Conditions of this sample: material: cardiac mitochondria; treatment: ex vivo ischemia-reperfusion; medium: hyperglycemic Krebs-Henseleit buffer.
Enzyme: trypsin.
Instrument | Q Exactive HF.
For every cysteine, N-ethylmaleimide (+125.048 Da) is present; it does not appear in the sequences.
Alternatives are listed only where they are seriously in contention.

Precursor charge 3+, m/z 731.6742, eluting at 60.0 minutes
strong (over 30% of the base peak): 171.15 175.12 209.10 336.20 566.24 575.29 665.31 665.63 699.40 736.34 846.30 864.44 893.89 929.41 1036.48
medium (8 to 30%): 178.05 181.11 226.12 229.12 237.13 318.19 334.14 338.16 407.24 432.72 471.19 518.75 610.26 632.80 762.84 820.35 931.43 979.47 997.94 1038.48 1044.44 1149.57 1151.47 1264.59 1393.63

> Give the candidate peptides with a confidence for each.
- VVHAFDMEDLGDKAVYCR: 0.99

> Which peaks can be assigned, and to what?
736.34 -> y5, 336.20 -> b3, 1036.48 -> y8, 929.41 -> b8, 665.63 -> y16+++, 209.10 -> HA internal, 575.29 -> y9++, 665.31 -> y4, 893.89 -> y14++, 864.44 -> y6, 566.24 -> y3, 171.15 -> a2, 175.12 -> y1, 1149.57 -> y9, 762.84 -> y12++, 181.11 -> HA-CO internal, 334.14 -> AFD internal, 1264.59 -> y10, 407.24 -> b4, 1044.44 -> b9, 997.94 -> y16++, 820.35 -> y13++, 518.75 -> y8++, 979.47 -> y7, 432.72 -> y6++, 1393.63 -> y11, 318.19 -> b3-H2O, 471.19 -> HAFD internal, 229.12 -> DL internal, 237.13 -> VH internal, 632.80 -> y10++